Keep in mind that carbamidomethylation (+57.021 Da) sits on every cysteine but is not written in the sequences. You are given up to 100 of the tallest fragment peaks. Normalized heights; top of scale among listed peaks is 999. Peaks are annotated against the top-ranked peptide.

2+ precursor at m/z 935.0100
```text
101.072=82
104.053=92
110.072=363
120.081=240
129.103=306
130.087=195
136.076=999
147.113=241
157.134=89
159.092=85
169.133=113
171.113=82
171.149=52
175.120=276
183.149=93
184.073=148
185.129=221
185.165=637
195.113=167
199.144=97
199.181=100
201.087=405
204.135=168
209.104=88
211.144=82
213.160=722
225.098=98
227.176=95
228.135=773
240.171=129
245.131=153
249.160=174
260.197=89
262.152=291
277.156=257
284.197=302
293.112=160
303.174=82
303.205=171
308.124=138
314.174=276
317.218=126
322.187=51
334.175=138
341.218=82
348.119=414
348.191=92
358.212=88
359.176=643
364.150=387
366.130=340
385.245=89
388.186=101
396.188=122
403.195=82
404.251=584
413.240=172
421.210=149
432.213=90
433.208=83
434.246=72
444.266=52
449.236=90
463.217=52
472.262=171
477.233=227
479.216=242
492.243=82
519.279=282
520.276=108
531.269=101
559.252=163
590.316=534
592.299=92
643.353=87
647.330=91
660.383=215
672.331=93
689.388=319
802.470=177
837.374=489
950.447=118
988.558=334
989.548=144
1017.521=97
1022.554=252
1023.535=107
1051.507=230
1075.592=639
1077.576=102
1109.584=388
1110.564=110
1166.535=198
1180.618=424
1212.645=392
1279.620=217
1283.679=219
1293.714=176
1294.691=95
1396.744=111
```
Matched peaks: 147.11 = y1, 260.20 = y2, 317.22 = y3, 404.25 = y4, 519.28 = y5, 590.32 = y6, 802.47 = y8, 1022.55 = y10, 1109.58 = y11, 1293.71 = y13, 213.16 = b2, 284.20 = b3, 413.24 = b4, 689.39 = b6, 1180.62 = b11, 129.10 = y1-H2O, 130.09 = y1-NH3, 185.17 = a2, 385.25 = a4, 308.12 = int SGY, 314.17 = int LAE, 334.18 = int GYL, 348.19 = int YLA, 364.15 = int AEY, 421.21 = int SGYL, 477.23 = int LAEY, 136.08 = imm(Y)
Proposed sequence: VLAEYLASGYLVADSGLK - 90%
PTMs: none | Monoisotopic mass: 1867.9931 Da | Matched intensity: 40% | Bonds covered: 15 of 17 | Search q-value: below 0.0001 | Protein: RNA-binding protein Vip1 (NCU05488, Q7S6V1) | Measured neutral mass: 1868.005 Da

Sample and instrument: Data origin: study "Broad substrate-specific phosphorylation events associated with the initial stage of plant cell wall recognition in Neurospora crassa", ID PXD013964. The sample comes from Neurospora crassa. Experimental condition: strain: FGSC 2489; genotype: wild type; medium: Vogel's salts, pre-grown on 2% sucrose; treatment: D-galacturonic acid + L-rhamnose; dose: 1 mM each; time: 2 minute. The protease here was trypsin. Instrument | Q Exactive.